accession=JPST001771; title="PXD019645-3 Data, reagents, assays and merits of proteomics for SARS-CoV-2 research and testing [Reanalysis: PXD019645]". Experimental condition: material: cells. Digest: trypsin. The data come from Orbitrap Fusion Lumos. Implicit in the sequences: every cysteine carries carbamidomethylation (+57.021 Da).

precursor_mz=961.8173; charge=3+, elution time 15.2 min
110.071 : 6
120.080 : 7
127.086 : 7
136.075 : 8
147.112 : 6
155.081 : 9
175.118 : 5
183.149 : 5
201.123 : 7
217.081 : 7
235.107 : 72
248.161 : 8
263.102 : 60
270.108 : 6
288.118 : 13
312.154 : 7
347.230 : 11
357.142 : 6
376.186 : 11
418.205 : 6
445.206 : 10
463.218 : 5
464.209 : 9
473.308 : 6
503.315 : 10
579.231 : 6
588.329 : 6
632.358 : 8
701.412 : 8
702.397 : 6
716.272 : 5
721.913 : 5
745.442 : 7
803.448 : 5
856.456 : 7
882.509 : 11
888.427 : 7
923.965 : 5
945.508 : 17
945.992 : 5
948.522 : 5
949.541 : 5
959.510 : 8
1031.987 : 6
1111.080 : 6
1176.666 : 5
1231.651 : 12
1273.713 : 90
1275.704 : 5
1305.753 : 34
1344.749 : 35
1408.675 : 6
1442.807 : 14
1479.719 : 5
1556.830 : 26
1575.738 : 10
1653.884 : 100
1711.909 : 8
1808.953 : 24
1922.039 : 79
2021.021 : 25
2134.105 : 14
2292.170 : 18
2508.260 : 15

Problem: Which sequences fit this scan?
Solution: DFLSEASIMGQFDHPNVIHLEGVVTK
Certainty: 99%
Close rivals: none

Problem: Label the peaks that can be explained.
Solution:
* 110.071 = imm H
* 120.080 = imm F
* 147.112 = y1
* 235.107 = a2
* 248.161 = y2
* 263.102 = b2
* 270.108 = internal-SEA-H2O
* 288.118 = internal-SEA
* 347.230 = y3
* 376.186 = b3
* 445.206 = b4-H2O
* 463.218 = b4
* 503.315 = y5
* 632.358 = y6
* 721.913 = y13++
* 745.442 = y7
* 882.509 = y8
* 945.508 = y17++
* 1111.080 = y20++
* 1305.753 = y12
* 1442.807 = y13
* 2021.021 = y18
* 2134.105 = y19
* 2292.170 = y21
* 2508.260 = y23

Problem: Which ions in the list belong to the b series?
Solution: b2, b3 and b4.

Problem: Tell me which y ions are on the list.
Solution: y1, y2, y3, y5, y6, y7, y8, y12, y13, y17, y18, y19, y20, y21 and y23.